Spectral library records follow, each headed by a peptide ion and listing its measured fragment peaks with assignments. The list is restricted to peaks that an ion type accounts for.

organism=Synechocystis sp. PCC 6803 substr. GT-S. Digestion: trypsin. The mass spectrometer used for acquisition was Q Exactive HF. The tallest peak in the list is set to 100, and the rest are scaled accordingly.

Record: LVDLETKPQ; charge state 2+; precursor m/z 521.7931
84.045 6 Imm-E-18
84.081 4 Imm-K-17
86.097 83 Imm-L/I
101.071 10 Imm-Q
185.165 100 a2
201.123 10 internal-DL-28
213.160 37 b2
229.118 7 internal-DL
230.150 21 internal-TK
244.129 29 y2
328.186 23 b3
358.160 7 internal-DLE
359.194 5 internal-ETK
372.223 6 y3
459.207 17 internal-DLET
473.275 15 y4
602.316 17 y5
715.394 12 y6
830.425 42 y7
Confidence: 0.99